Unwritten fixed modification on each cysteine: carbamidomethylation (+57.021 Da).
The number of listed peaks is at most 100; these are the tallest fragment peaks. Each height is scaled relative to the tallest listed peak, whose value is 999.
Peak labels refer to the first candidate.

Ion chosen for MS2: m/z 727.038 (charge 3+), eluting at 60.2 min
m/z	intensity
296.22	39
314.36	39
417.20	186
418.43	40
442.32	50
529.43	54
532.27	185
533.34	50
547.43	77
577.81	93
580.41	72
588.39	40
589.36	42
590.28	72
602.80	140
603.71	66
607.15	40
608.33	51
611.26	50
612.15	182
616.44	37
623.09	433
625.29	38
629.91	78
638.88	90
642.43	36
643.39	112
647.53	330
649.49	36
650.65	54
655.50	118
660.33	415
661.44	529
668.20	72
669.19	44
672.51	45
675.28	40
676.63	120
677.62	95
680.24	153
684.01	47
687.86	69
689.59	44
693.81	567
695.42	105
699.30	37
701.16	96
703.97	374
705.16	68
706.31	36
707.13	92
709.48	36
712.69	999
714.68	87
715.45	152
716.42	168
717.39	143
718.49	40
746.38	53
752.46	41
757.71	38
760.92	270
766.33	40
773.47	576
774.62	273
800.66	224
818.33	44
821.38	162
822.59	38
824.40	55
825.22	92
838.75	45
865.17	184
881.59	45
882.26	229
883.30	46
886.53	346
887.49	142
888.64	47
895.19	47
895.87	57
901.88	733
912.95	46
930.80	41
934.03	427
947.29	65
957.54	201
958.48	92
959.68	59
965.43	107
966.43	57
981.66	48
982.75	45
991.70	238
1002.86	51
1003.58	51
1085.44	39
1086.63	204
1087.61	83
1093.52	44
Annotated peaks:
y_3 +LER 417.20
y_4 +D 532.27
y_5 +Q 660.33
y_6 +I 773.47
y_7 +L 886.53
y_8 +A 957.54
y_9 +E 1086.63
y_12++ +GSK 680.24
y_14++ +IQ 800.66
y_15++ +E 865.17
y_16+++ +H 623.09
y_17+++ +D 661.44
y_18+++ +P 693.81
b_7 821.38
b_9 +GS 965.43
b_10 +K 1093.52
b_11++ +E 612.15
b_12++ +A 647.53
b_13++ +L 703.97
b_15++ +IQ 824.40
b_16++ +D 882.26
b_6-H2O 675.28
b_11-H2O++ 602.80
y_4 M+1 533.34
y_6 M+1 774.62
y_7 M+1 887.49
y_8 M+1 958.48
b_9 M+1 966.43
y_9 M+1 1087.61
Best candidate: TPDHEIQGSKEALIQDLER
Conf.: almost certain
Competing matches: none found
Calculated monoisotopic mass: 2178.0917 Da
Bonds covered: 14 of 18
Species: Mus musculus
Measured neutral mass: 2178.092 Da
Order not fixed by the main ion series: I6-Q7, G8-S9, L17-R19

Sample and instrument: Source organism: Mus musculus. Digestion was done with trypsin. The instrument in this experiment was LTQ Orbitrap Elite; ions were fragmented by CID. Low-resolution MS/MS; allow 0.5 m/z on fragment masses.